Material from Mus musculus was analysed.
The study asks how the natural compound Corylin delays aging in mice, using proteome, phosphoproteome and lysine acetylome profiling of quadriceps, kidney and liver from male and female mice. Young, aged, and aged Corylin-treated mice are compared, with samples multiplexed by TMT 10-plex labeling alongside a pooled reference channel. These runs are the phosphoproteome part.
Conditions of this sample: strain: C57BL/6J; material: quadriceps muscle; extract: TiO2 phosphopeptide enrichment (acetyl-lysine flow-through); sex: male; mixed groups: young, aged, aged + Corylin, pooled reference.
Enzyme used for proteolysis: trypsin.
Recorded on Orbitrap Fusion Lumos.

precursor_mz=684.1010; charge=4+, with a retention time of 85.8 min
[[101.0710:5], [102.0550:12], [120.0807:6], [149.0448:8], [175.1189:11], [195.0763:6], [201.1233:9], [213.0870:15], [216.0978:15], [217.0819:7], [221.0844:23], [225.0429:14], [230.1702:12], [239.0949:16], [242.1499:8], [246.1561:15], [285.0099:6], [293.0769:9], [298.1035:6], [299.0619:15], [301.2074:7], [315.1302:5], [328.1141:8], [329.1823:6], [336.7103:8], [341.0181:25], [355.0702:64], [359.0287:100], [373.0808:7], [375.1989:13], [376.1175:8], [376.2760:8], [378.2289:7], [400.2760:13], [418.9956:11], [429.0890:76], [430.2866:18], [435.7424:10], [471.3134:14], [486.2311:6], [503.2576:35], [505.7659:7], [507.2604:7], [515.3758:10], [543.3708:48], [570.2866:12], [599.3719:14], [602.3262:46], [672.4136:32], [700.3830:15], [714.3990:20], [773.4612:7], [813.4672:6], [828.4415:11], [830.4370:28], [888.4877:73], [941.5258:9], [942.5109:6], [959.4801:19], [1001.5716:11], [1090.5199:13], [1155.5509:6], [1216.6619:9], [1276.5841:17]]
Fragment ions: 175.1189 (y1), 246.1561 (y2), 375.1989 (y3), 503.2576 (y4), 602.3262 (y5), 830.4370 (y7), 959.4801 (y8), 1090.5199 (y9), 1276.5841 (y11), 430.2866 (b1), 543.3708 (b2), 672.4136 (b3), 336.7103 (b3 2+), 773.4612 (b4), 888.4877 (b5), 1001.5716 (b6), 1216.6619 (b8), 486.2311 (y4-NH3), 378.2289 (b4-H2O 2+), 435.7424 (b5-H2O 2+), 515.3758 (a2), 315.1302 (QGE internal), 329.1823 (ISQ internal), 376.1175 (MED internal), 101.0710 (immonium Q), 102.0550 (immonium E), 230.1702 (cleaved tag)
Putative IDs:
  [TMT6plex]-K[Lactyl]LETDISQIQGEMEDIVQEAR: 75%
Neutral mass: 2732.375 Da